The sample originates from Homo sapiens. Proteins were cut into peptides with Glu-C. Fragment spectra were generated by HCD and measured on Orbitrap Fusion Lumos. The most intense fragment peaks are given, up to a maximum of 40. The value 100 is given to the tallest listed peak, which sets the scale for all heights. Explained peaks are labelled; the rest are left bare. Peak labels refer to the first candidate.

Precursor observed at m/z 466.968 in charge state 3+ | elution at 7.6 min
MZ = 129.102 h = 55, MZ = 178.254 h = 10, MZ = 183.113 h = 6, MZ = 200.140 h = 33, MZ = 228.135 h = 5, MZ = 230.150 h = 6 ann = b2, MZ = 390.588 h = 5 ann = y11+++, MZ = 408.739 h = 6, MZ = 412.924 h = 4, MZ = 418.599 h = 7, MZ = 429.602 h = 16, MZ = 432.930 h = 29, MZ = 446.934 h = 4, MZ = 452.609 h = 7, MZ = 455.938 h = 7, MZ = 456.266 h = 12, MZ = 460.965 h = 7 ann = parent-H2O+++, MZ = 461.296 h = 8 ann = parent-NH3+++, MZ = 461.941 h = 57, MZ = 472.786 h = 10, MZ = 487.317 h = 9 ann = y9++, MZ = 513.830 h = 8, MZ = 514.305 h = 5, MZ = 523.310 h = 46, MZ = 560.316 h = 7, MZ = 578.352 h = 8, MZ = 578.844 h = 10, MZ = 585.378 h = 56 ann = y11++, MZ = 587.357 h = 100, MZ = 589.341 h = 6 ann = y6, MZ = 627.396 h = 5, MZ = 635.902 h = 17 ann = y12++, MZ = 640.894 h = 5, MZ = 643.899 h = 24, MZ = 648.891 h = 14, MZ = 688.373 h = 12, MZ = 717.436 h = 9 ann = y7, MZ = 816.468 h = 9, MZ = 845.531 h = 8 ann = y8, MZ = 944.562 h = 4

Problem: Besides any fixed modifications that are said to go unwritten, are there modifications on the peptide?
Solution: No modifications to list.

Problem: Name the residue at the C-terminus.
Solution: Glycine [G].

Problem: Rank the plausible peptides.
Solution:
1. KTPVKKKARKSAG 99%